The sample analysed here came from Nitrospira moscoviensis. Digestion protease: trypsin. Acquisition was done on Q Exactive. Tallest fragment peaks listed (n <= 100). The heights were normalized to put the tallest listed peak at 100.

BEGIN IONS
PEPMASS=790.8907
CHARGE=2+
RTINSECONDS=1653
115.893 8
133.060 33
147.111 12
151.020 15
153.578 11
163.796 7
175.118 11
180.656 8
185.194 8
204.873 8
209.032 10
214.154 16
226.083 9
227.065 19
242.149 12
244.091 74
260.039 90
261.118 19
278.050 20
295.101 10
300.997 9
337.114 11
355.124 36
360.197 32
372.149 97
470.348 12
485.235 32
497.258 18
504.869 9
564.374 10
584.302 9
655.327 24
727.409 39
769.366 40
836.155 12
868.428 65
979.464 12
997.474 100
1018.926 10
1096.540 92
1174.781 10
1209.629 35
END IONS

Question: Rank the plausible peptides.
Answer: DQQLVEVNSAHGAGR 0.99

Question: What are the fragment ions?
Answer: 175.118 y1 | 214.154 internal QL-CO | 226.083 b2-H2O | 227.065 b2-NH3 | 242.149 internal QL | 244.091 b2 | 355.124 b3-NH3 | 360.197 y4 | 372.149 b3 | 485.235 b4 | 497.258 y5 | 584.302 b5 | 655.327 y7 | 769.366 y8 | 868.428 y9 | 979.464 y10-H2O | 997.474 y10 | 1096.540 y11 | 1209.629 y12

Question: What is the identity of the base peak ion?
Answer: At m/z 997.474: y10, corresponding to the last 10 residues (EVNSAHGAGR), charge 1+.

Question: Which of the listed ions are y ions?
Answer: y1, y4, y5, y7, y8, y9, y10, y11 and y12.

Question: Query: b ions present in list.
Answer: b2, b3, b4 and b5.